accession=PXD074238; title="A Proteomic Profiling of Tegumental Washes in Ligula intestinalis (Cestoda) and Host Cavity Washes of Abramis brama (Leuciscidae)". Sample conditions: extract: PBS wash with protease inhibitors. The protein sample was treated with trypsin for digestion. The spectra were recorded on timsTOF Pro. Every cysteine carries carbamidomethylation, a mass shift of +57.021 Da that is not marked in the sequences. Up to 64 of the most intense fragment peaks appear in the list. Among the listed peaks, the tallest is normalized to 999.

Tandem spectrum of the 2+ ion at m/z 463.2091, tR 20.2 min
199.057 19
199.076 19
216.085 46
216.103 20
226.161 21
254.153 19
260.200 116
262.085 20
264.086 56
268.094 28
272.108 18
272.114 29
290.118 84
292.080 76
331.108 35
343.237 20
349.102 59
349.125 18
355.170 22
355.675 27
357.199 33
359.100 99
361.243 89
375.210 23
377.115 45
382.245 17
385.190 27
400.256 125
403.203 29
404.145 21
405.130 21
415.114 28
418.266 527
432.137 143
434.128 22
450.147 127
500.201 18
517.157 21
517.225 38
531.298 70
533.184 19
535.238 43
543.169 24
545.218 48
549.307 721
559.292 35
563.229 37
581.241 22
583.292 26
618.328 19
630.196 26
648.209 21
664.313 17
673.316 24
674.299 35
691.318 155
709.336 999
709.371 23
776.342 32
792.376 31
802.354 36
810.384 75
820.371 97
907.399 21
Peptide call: DTCMGTLK [99%]
Molecular formula: C36H64N10O14S2; Error: -0.9 ppm; Precursor neutral mass: 924.404 Da
Fragment annotation:
mz,ion
260.20,y2
262.09,internal TC
264.09,internal CM-CO
272.11,internal MGT-H2O
290.12,internal MGT
292.08,internal CM
343.24,y3-H2O
349.10,internal CMG
355.17,y6²⁺
359.10,b3-H2O
361.24,y3
377.12,b3
400.26,y4-H2O
403.20,internal MGTL
418.27,y4
450.15,internal TCMG
531.30,y5-H2O
549.31,y5
648.21,b6-H2O
691.32,y6-H2O
709.34,y6
792.38,y7-H2O
810.38,y7